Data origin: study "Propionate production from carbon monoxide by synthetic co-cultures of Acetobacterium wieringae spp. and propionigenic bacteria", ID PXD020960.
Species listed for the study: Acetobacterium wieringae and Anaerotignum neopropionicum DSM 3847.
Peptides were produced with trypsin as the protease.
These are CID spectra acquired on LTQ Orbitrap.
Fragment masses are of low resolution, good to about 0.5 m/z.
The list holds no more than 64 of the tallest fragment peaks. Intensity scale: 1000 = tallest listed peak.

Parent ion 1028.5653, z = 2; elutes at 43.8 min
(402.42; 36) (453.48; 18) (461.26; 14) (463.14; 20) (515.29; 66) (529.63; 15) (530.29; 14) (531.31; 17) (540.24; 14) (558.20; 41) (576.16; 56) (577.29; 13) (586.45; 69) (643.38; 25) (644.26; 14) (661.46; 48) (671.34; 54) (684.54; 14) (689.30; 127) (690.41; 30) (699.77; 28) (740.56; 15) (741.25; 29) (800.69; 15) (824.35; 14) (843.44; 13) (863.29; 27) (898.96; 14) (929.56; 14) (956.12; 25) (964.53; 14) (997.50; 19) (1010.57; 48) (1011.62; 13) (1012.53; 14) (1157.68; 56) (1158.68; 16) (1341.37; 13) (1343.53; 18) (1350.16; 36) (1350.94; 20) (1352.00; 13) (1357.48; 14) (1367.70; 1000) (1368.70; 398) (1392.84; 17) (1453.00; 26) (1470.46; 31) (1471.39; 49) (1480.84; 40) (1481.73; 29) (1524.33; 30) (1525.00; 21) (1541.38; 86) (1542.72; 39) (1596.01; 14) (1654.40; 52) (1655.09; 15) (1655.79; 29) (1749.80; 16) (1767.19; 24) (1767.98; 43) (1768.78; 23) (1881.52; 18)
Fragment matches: 402.42 y3 +INR, 515.29 y4 +L, 586.45 y5 +A, 1157.68 y10, 1367.70 y12 +PL, 1480.84 y13 +I, 576.16 b5, 689.30 b6 +I, 1541.38 b14, 1767.98 b16 +LI, 558.20 b5-H2O, 671.34 b6-H2O, 661.46 a6, 577.29 b5 isotope, 690.41 b6 isotope, 1158.68 y10 isotope, 1368.70 y12 isotope, 1481.73 y13 isotope
Call: IFAEDIPLNNETLALINR
Estimated confidence: 90%
Also possible: none close
Modifications: none
Elemental formula: C92H150N24O29
Monoisotopic mass: 2055.1001 Da
Explained intensity: 69%
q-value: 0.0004
Measured neutral mass: 2055.116 Da